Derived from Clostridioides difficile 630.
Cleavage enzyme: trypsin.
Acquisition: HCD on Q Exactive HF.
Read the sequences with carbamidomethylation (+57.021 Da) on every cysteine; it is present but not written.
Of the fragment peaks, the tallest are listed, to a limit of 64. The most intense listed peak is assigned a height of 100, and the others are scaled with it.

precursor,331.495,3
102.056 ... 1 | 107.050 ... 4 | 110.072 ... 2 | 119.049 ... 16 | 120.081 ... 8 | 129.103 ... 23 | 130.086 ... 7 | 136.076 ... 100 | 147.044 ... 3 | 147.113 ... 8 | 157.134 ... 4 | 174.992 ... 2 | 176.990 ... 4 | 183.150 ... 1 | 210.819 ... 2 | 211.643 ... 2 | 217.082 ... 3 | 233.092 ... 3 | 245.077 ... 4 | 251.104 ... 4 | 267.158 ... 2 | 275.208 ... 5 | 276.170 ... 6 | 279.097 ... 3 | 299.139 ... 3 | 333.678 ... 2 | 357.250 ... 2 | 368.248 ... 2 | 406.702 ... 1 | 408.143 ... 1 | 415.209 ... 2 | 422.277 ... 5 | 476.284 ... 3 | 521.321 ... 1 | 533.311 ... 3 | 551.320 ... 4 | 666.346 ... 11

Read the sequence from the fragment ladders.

The precursor has m/z 331.495 and charge 3+, which gives a neutral mass of 991.463 Da.

y ions read from the C-terminal end; the starting point is water plus a proton (19.018):
y1 147.113: +128.095 = K
y2 275.208: +128.095 = K
y3 422.277: +147.069 = F
y4 551.320: +129.043 = E
y5 666.346: +115.026 = D
Delta (MH+ - last y): 326.12 = perhaps Y + Y

Putting the steps together: {326.12}DEFKK. This is not a full sequence.

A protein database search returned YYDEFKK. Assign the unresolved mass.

YY weighs 326.127, for the gap of 326.12.
Total: 991.465 Da calculated, 991.463 Da from the precursor.

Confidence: 99%
What each peak is:
136.076  imm. Y
129.103  y1-18
666.346  y5
120.081  imm. F
147.113  y1
130.086  y1-17
276.170  internal FK
275.208  y2
422.277  y3
551.320  y4
245.077  internal DE
251.104  internal YD-28
299.139  a2
279.097  internal YD
217.082  internal DE-28
533.311  y4-18
211.643  y3^2+
415.209  y6^2+
333.678  y5^2+
267.158  y4-18^2+
408.143  internal YDE
102.056  imm. E